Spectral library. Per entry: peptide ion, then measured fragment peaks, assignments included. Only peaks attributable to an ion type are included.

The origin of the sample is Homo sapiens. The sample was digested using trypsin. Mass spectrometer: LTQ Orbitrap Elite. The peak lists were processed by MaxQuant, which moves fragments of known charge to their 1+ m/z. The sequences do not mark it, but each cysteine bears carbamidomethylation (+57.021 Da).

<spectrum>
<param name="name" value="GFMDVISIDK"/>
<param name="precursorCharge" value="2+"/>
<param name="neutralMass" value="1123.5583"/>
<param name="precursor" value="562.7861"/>
<masses>120.0807 129.1024 130.0866 147.1129 173.1285 177.1021 187.1079 201.1246 205.0971 215.1040 219.0810 244.1312 247.0749 262.1398 300.1916 316.1512 328.1870 336.1379 346.1426 375.2235 394.1424 415.2202 429.2356 451.1602 459.2266 460.7408 462.2556 522.2348 550.2341 575.3392 674.4082 771.4262 789.4345 920.4753</masses>
<heights>62 5 4 7 2 100 1 3 28 3 2 2 13 18 2 2 2 3 9 8 1 2 3 5 2 4 33 3 4 37 29 1 73 70</heights>
<ion>"imm. F" "y1-18" "y1-17" "y1" "internal-IS-28" "a2" "internal-DV-28" "internal-IS" "b2" "internal-DV" "internal-MD-28" "y2-18" "internal-MD" "y2" "internal-VIS" "internal-SID" "internal-DVI" "b3" "internal-MDV" "y3" "internal-FMD" "internal-DVIS" "internal-ISID" "b4" "internal-MDVI" "y8(2+)" "y4" "a5" "b5" "y5" "y6" "y7-18" "y7" "y8"</ion>
</spectrum>
Assignment confidence: confident

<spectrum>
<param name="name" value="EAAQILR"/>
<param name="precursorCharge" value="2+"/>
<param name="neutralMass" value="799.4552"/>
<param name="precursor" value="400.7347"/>
<masses>115.0870 143.0816 173.0922 175.1186 183.0761 200.1032 201.0877 254.1138 271.1400 271.1746 288.2029 292.1831 382.1751 512.3177 529.3470 583.3539 600.3843 671.4239</masses>
<heights>8 8 50 83 40 40 14 29 28 15 89 34 24 71 85 17 100 10</heights>
<ion>"internal-AA-28" "internal-AA" "a2" "y1" "b2-18" "internal-AQ" "b2" "b3-18" "internal-AAQ" "y2-17" "y2" "y5-17(2+)" "b4-18" "y4-17" "y4" "y5-17" "y5" "y6"</ion>
</spectrum>
Assignment confidence: confident

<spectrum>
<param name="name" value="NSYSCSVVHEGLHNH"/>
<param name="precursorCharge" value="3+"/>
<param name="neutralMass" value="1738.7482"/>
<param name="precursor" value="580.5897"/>
<masses>110.0713 133.0434 136.0756 156.0769 174.0872 202.0822 270.1193 347.1377 365.1480 407.1771 422.2003 564.7783 577.2877 679.8055 706.3279 813.3637 843.3843 942.4569 1270.5695 1288.5865 1375.6207 1521.6683 1538.6779</masses>
<heights>30 9 41 30 28 18 13 6 9 8 9 13 10 12 8 8 23 11 14 28 100 13 55</heights>
<ion>"imm. H" "imm. C(cam)" "imm. Y" "y1" "a2" "b2" "y2" "b3-18" "b3" "y3" "y7(2+)" "y10(2+)" "y5" "y12-17(2+)" "y6" "y14(2+)" "y7" "y8" "y11-18" "y11" "y12" "y13-17" "y13"</ion>
</spectrum>
Assignment confidence: confident

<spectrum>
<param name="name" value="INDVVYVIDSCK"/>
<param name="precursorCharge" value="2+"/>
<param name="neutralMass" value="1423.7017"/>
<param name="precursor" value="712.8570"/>
<masses>129.1026 136.0768 211.1086 228.1370 329.1459 343.1617 394.1794 428.2162 442.2271 509.2081 622.2941 721.3491 884.4123 983.4919 1197.6021</masses>
<heights>60 18 17 16 17 62 22 17 19 14 19 19 100 78 26</heights>
<ion>"y1-18" "imm. Y" "b2-17" "b2" "internal-NDV" "b3" "y3" "internal-NDVV" "b4" "y4" "y5" "y6" "y7" "y8" "y10"</ion>
</spectrum>
Assignment confidence: confident

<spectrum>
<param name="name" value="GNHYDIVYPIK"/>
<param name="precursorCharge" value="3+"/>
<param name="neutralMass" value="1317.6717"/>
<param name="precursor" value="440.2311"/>
<masses>129.1027 136.0756 147.1130 260.1981 357.2497 520.3153 570.1958 587.2224 619.3870 672.3083 700.3044 799.3759</masses>
<heights>22 100 29 23 73 93 18 67 24 16 63 17</heights>
<ion>"y1-18" "imm. Y" "y1" "y2" "y3" "y4" "b5-17" "b5" "y5" "a6" "b6" "b7"</ion>
</spectrum>
Assignment confidence: confident